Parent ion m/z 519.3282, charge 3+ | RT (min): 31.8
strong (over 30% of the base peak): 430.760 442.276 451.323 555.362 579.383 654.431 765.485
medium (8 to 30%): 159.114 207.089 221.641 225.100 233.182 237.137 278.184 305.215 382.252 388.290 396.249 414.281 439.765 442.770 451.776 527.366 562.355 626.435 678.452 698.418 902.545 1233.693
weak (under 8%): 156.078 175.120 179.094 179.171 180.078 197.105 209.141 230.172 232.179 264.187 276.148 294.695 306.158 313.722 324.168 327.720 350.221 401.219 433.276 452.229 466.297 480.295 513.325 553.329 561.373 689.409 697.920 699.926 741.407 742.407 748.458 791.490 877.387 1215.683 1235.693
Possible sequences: {"(+304.21)-HLVHSVQK(+304.21)": "99%"}
Modifications: a TMTpro tag on the N-terminus and a TMTpro tag on K8 | Share of listed intensity explained: 81% | Backbone bonds with an ion: 7 of 7 | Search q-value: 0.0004 | Order taken from the database: none
Explained peaks: y1 (451.323); y2 (579.383); y3 (678.452); y4 (765.485); y5 (902.545); y5(2+) (451.776); b1 (442.276); b1(2+) (221.641); b2 (555.362); b2(2+) (278.184); b3 (654.431); b3(2+) (327.720); b4 (791.490); b4(2+) (396.249); b5(2+) (439.765); b7(2+) (553.329); y2-H2O (561.373); y2-NH3 (562.355); y4-NH3 (748.458); y5-H2O(2+) (442.770); b5-H2O(2+) (430.760); b6-H2O(2+) (480.295); a1 (414.281); a2 (527.366); a3 (626.435); prec-H2O(3+) (513.325); internal-HS-CO (197.105); internal-HS-H2O (207.089); internal-VH-CO (209.141); internal-HS (225.100); internal-VH (237.137); internal-VHS-H2O (306.158); internal-VHS (324.168); internal-LVH (350.221); internal-HSVQ (452.229); cleaved tag (305.215)

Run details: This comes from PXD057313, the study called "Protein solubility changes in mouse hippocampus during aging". Source organism: Mus musculus. Conditions of this sample: run type: fraction series; material: hippocampus; fraction: 7. Peptides were produced with trypsin as the protease. Instrument: Orbitrap Exploris 480; fragmentation: HCD.